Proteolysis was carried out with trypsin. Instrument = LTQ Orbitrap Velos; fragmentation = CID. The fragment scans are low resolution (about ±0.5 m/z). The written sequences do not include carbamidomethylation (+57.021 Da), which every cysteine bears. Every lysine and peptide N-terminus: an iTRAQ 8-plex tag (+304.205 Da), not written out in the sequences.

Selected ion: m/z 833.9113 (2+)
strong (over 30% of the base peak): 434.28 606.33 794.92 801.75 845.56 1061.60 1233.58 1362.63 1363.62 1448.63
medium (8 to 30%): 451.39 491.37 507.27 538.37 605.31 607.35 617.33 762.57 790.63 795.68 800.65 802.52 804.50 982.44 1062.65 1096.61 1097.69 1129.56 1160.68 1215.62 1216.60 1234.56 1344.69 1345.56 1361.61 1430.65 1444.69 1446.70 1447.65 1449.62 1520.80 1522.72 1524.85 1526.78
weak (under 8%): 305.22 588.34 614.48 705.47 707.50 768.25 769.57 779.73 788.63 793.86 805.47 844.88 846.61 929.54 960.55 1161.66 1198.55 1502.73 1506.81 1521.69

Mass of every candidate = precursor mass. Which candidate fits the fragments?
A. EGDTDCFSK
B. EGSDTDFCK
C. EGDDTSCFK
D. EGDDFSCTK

A

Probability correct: 0.99
Peak annotations: {"451.39": "y_1", "538.37": "y_2", "845.56": "y_4", "960.55": "y_5", "1061.60": "y_6", "1233.58": "y_8", "617.33": "y_8^2+", "434.28": "b_1", "491.37": "b_2", "606.33": "b_3", "707.50": "b_4", "982.44": "b_6", "1129.56": "b_7", "1215.62": "y_8-18", "588.34": "b_3-18", "804.50": "b_5-18", "1198.55": "b_8-18", "607.35": "b_3 isotope", "805.47": "b_5-18 isotope", "846.61": "y_4 isotope", "1062.65": "y_6 isotope", "1234.56": "y_8 isotope"}